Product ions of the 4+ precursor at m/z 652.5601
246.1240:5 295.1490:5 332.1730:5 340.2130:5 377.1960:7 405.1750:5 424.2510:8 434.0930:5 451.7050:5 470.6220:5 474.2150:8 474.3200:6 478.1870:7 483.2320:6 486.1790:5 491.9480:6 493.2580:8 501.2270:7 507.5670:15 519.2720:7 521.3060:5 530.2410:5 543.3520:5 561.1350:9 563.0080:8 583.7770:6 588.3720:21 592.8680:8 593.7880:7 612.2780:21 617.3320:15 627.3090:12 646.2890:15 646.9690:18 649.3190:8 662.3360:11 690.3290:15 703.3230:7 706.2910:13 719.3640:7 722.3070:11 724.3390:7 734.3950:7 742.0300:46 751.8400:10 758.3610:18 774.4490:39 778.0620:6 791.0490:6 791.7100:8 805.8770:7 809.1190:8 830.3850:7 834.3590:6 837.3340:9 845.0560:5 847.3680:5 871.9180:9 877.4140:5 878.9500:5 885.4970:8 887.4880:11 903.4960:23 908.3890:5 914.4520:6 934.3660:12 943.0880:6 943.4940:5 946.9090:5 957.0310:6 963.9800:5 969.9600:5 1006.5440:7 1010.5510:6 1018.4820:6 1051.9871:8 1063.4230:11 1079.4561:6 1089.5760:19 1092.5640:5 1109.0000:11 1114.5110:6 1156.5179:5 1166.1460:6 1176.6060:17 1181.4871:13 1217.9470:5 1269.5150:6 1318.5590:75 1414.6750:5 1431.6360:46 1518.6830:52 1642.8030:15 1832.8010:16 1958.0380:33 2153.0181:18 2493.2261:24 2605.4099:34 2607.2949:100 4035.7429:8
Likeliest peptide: SRFTDDDKTDHLSWEWNLTIK [very high, 99%]
PTMs: none
Molecular formula: C116H171N31O38
Calculated mass: 2606.2401 Da
Share of listed intensity explained: 30%
From protein: Rho GDP-dissociation inhibitor 1 (ARHGDIA, P52565)
Species: Homo sapiens
Measured neutral mass: 2606.211 Da
Order not fixed by the main ion series: S1-D6, T9-D10, L18-K21
What each peak is:
| m/z | ion |
|---|---|
| 474.2150 | b8-H2O++ |
| 474.3200 | y4 |
| 588.3720 | y5 |
| 722.3070 | b6 |
| 774.4490 | y6 |
| 837.3340 | b7 |
| 885.4970 | y7-H2O |
| 903.4960 | y7 |
| 908.3890 | b15-H2O++ |
| 943.4940 | y15++ |
| 1089.5760 | y8 |
| 1176.6060 | y9 |
| 1181.4871 | b10 |
| 1318.5590 | b11 |
| 1431.6360 | b12 |
| 1518.6830 | b13 |
| 1642.8030 | y13 |

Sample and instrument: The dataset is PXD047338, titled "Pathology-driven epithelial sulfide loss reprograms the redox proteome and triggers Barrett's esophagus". organism=Homo sapiens. The sample: material: esophageal biopsy. The digesting enzyme was trypsin. Which instrument? timsTOF Pro 2.